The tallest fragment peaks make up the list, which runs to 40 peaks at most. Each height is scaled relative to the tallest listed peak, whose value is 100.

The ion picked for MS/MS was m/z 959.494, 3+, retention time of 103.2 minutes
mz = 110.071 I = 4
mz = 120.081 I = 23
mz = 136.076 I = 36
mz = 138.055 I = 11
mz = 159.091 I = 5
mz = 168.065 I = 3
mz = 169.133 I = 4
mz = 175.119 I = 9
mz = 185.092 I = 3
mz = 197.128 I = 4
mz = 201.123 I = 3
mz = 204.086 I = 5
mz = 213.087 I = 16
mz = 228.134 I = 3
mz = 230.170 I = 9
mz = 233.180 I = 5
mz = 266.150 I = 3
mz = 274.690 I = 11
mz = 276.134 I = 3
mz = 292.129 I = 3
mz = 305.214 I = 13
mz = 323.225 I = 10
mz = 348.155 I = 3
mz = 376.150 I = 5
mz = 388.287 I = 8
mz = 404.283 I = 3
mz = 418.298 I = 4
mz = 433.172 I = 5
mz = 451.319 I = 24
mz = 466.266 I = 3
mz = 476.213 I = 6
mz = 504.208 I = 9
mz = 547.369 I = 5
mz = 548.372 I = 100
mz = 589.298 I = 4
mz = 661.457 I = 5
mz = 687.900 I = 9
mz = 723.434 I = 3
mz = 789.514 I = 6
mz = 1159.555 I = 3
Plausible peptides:
1. FQGLDLNEELYLGGYPDYGAIPK(tmtpro) - 80%
Measured neutral mass: 2875.460 Da
Fragment assignments: 120.081 is immonium F, 136.076 is immonium Y, 185.092 is int PD-CO, 213.087 is int PD, 228.134 is int LN, 274.690 is y2 2+, 276.134 is b2, 292.129 is int YGA, 305.214 is tag ion, 376.150 is int YPD, 433.172 is int GYPD, 451.319 is y1, 504.208 is int PDYGA, 548.372 is y2, 661.457 is y3, 789.514 is y5, 1159.555 is b10

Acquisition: The sample is from Homo sapiens. Digestion: trypsin. Instrument: Orbitrap Exploris 480; fragmentation: HCD.